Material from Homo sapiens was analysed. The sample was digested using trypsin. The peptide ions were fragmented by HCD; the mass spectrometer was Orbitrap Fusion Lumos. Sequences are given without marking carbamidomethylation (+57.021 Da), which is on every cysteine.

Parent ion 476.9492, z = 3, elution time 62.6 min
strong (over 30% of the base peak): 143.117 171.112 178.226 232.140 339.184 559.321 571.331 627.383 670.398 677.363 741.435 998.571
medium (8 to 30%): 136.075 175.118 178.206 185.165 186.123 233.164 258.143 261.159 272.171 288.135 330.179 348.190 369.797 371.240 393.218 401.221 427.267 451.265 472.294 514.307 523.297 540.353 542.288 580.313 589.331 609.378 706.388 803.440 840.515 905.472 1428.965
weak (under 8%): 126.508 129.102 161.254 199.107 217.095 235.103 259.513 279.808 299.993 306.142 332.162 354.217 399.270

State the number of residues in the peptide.
13 residues in total.

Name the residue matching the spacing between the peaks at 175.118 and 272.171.
The difference is 97.053, which corresponds to proline (P), residue mass 97.053.

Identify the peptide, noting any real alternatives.
AVLFSAVAVGK(+114.04)PR
Match probability: 99%

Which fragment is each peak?
y1+ +R 175.118
y2+ +P 272.171
y3+ +K(+114.04) 514.307
y4+ +G 571.331
y5+ +V 670.398
y6+ +A 741.435
y9+ +SAV 998.571
b2+ +AV 171.112
b6+ 589.331
a2+ 143.117
internal SAV 258.143
internal FSA-H2O 288.135
internal FSA 306.142
internal LFS-H2O 330.179
internal LFS 348.190

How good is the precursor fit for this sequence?
With a calculated m/z of 476.9489, the error comes to +0.6 ppm.

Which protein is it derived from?
Serine/threonine-protein phosphatase PGAM5, mitochondrial (PGAM5, Q96HS1), residues 20 to 32.

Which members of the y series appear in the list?
y1, y2, y3, y4, y5, y6 and y9.